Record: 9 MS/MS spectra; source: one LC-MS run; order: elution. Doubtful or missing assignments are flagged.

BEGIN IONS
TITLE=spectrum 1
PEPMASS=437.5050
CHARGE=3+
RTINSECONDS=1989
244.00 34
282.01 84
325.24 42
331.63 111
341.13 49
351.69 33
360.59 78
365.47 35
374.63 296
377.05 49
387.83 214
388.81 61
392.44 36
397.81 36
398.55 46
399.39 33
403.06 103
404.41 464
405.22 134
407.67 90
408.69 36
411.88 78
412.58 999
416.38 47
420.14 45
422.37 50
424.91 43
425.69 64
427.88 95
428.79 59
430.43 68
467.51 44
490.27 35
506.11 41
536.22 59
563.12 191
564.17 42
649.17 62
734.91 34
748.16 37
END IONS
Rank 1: S(+79.97)HSAGEVGEDSR
Est. probability: 0.55
Could also be: SHS(+79.97)AGEVGEDSR 0.45
Fragment ions (first sequence): 404.41 [precursor-H3PO4^3], 374.63 [b7^2], 563.12 [y5], 331.63 [y6^2], 403.06 [b8^2], 282.01 [y5^2], 649.17 [b6], 377.05 [y3], 564.17 [y5 M+1], 506.11 [y4], 748.16 [b7]

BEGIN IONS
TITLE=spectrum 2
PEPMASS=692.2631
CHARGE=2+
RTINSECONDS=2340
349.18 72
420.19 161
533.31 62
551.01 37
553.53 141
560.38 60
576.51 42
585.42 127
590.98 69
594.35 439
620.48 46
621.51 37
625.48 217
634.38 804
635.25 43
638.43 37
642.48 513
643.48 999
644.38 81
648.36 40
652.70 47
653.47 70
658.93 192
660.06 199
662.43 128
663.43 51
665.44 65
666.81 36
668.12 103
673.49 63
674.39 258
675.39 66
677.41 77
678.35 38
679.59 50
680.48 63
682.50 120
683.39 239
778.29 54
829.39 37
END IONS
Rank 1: S(+79.97)PSSS(+79.97)TGSIASSR
Est. probability: 0.35
Could also be: S(+79.97)PSS(+79.97)STGSIASSR 0.25; S(+79.97)PS(+79.97)SSTGSIASSR 0.20; SPS(+79.97)SS(+79.97)TGSIASSR 0.05
Fragment ions (first sequence): 643.48 [precursor-H3PO4^2], 683.39 [precursor-H2O^2], 420.19 [y4], 677.41 [y7], 349.18 [y3], 533.31 [y5], 778.29 [y8], 620.48 [y6], 678.35 [y7 M+1]

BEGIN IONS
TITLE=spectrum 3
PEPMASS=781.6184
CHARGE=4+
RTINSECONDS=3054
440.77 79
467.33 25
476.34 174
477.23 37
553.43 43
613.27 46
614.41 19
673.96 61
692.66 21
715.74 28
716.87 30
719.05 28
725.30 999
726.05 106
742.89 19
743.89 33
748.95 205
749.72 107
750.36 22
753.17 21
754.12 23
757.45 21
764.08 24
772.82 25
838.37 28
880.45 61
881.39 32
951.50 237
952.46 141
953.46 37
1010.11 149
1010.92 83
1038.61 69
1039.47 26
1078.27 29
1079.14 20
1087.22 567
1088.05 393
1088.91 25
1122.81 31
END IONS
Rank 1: KAEAAAAPAVAPGPAQPGHVS(+79.97)PTPATTS(+79.97)PGEK
Est. probability: 0.55
Could also be: KAEAAAAPAVAPGPAQPGHVS(+79.97)PT(+79.97)PATTSPGEK 0.10; KAEAAAAPAVAPGPAQPGHVSPT(+79.97)PATTS(+79.97)PGEK 0.10; KAEAAAAPAVAPGPAQPGHVS(+79.97)PTPATT(+79.97)SPGEK 0.05
Fragment ions (first sequence): 725.30 [y21^3], 1087.22 [y21^2], 951.50 [b11], 748.95 [y22^3], 476.34 [b11^2], 1010.11 [y19^2], 952.46 [b11 M+1], 440.77 [b10^2], 880.45 [b10], 613.27 [b7], 553.43 [b13^2], 881.39 [b10 M+1], 614.41 [b7 M+1]

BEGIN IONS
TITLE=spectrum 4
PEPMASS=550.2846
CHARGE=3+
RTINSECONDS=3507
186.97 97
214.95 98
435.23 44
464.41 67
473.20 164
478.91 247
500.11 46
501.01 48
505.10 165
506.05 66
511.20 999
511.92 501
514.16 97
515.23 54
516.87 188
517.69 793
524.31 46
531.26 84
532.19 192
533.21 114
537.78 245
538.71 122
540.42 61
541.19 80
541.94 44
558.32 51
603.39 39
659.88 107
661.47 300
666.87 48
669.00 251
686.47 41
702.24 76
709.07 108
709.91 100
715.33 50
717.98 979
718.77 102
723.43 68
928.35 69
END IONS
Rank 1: DVINRS(+79.97)PTQLQLGK
Est. probability: 0.90
Could also be: DVINRSPT(+79.97)QLQLGK 0.10
Fragment ions (first sequence): 717.98 [y12^2], 517.69 [precursor-H3PO4^3], 511.92 [y13^3], 661.47 [y11^2], 669.00 [y12-H3PO4^2], 473.20 [b8-H2O^2 or y12-H2O^3], 709.07 [y12-H2O^2], 214.95 [b2], 186.97 [a2 or y2-NH3], 541.19 [y5-NH3], 723.43 [b12^2], 540.42 [y5-H2O], 558.32 [y5], 666.87 [b11^2], 686.47 [y6]

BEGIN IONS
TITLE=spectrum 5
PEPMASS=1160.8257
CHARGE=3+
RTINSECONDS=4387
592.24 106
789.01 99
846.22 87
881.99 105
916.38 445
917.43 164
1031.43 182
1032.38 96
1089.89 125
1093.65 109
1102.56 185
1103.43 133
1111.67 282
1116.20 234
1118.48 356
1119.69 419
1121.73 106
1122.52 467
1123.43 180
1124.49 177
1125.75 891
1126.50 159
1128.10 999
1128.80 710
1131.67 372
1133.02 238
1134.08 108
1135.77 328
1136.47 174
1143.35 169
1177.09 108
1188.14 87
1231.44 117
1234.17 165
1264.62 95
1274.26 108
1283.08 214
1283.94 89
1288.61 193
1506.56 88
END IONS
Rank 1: STSENKEEDMLS(+79.97)GTEADAGC(+57.02)GLSDPNLTLSSGK
Est. probability: 0.55
Could also be: STSENKEEDMLSGT(+79.97)EADAGC(+57.02)GLSDPNLTLSSGK 0.15; STS(+79.97)ENKEEDMLSGTEADAGC(+57.02)GLSDPNLTLSSGK 0.05; S(+79.97)TSENKEEDMLSGTEADAGC(+57.02)GLSDPNLTLSSGK 0.05
Fragment ions (first sequence): 1128.10 [precursor-H3PO4^3], 1125.75 [b21^2], 916.38 [y9], 1131.67 [y32^3], 1118.48 [y11], 1133.02 [b22-H3PO4^2], 1283.08 [b24^2], 1288.61 [y13 or y25^2], 1031.43 [y10], 1234.17 [b24-H3PO4^2], 917.43 [y9 M+1], 1231.44 [y12 or y24^2], 592.24 [y6], 881.99 [y18^2], 789.01 [y16^2], 1032.38 [y10 M+1], 1264.62 [b11], 846.22 [y17^2 or b16-H3PO4^2]

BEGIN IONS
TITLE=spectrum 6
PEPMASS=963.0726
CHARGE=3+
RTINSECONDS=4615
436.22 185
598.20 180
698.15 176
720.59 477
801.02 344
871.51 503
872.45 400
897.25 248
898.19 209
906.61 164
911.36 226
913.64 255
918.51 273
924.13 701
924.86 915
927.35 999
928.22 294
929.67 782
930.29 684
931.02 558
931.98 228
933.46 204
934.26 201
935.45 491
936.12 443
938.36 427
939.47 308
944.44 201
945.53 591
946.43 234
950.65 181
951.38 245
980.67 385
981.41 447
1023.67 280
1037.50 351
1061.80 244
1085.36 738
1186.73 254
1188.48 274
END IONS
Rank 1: EEEQS(+79.97)MLAM(+15.99)EDEGTVQLPLEGHYR
Est. probability: 0.60
Fragment ions: 927.35 [b7], 930.29 [precursor-H3PO4^3], 945.53 [y16^2], 871.51 [y7], 981.41 [y17^2 or b8-NH3], 1037.50 [y18^2], 928.22 [b7 M+1], 1186.73 [y20^2], 436.22 [y7^2]

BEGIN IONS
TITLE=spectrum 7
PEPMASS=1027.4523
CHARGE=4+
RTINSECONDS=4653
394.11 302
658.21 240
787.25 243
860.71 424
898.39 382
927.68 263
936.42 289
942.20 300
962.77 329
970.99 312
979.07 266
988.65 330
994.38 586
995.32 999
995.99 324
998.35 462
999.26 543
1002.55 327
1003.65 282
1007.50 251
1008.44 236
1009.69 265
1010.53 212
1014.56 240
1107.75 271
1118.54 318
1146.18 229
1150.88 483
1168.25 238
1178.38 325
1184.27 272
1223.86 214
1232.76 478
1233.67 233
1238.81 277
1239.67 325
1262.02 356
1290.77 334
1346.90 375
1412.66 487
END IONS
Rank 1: IRQPSIDLTDDDQTSSVPHSAISDIMS(+79.97)SDQETYSC(+57.02)K
Est. probability: 0.30
Could also be: IRQPSIDLTDDDQTSSVPHSAISDIMSS(+79.97)DQETYSC(+57.02)K 0.25; IRQPSIDLTDDDQTSSVPHSAIS(+79.97)DIMSSDQETYSC(+57.02)K 0.10; IRQPSIDLTDDDQTSSVPHS(+79.97)AISDIMSSDQETYSC(+57.02)K 0.10
Fragment ions (first sequence): 1412.66 [b26^2], 1150.88 [b31^3], 1232.76 [b23^2], 860.71 [b24^3], 898.39 [b25^3 or y7-NH3], 1346.90 [b25^2], 1118.54 [y19^2], 394.11 [y3], 942.20 [b26^3], 936.42 [b17^2], 1238.81 [b33^3], 1184.27 [b32^3], 1107.75 [b30^3], 927.68 [b17-H2O^2], 1007.50 [b9-NH3], 787.25 [y6], 658.21 [y5], 1168.25 [y20^2], 1223.86 [b23-H2O^2]

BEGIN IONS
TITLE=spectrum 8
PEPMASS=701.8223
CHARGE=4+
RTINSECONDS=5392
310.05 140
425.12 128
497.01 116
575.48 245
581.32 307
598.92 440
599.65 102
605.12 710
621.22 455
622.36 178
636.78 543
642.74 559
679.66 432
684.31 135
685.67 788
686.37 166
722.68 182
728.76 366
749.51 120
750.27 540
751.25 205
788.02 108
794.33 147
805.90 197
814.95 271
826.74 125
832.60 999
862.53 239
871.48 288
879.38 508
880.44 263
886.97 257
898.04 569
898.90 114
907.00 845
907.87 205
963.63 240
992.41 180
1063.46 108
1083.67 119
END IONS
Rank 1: EHS(+79.97)NEHVTESVADLLALEEPVDYK
Est. probability: 0.40
Could also be: EHSNEHVTES(+79.97)VADLLALEEPVDYK 0.30; EHSNEHVT(+79.97)ESVADLLALEEPVDYK 0.20
Fragment ions (first sequence): 832.60 [b22^3], 907.00 [b16^2], 685.67 [b18^3], 605.12 [b16^3], 898.04 [b16-H2O^2], 642.74 [b17^3], 750.27 [y6], 879.38 [y7], 621.22 [y5], 728.76 [b19^3], 581.32 [b15^3], 871.48 [b15^2], 814.95 [b14^2], 880.44 [y7 M+1], 963.63 [b17^2], 862.53 [b15-H2O^2], 751.25 [y6 M+1], 805.90 [b14-H2O^2], 992.41 [y8], 622.36 [y5 M+1], 794.33 [b21^3], 310.05 [y2], 425.12 [y3], 1083.67 [b19-H2O^2], 497.01 [y8^2], 788.02 [y14^2], 1063.46 [y9]

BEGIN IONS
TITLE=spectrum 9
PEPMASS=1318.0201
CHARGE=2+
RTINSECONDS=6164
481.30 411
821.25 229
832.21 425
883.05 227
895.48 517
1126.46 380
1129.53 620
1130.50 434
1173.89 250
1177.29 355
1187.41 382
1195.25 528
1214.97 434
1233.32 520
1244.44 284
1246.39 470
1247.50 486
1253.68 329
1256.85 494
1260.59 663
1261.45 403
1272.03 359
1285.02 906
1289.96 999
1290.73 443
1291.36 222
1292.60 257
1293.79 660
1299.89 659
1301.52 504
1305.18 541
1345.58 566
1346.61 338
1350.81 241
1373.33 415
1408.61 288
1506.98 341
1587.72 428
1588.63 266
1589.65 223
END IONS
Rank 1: (+42.01)-SGS(+79.97)YDEASEEITDSFWEVGNYK
Est. probability: 0.60
Could also be: (+42.01)-S(+79.97)GSYDEASEEITDSFWEVGNYK 0.20; (+42.01)-SGSYDEAS(+79.97)EEITDSFWEVGNYK 0.10
Fragment ions (first sequence): 1129.53 [y9], 1345.58 [y11], 895.48 [y7], 1130.50 [y9 M+1], 1587.72 [y13], 832.21 [b7], 481.30 [y4], 1177.29 [b10], 1346.61 [y11 M+1], 1253.68 [y21^2], 1408.61 [b13-H3PO4], 1244.44 [y10], 1588.63 [y13 M+1], 821.25 [b8-H3PO4]

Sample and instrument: The sample is from Mus musculus. Recorded for this sample: material: hippocampus; time: 9 months of age; extract: TiO2-enriched phosphopeptides. Protease for the digest: trypsin. MS/MS on LTQ Orbitrap Elite, fragmentation by CID. MS2 resolution: low (0.5 m/z tolerance).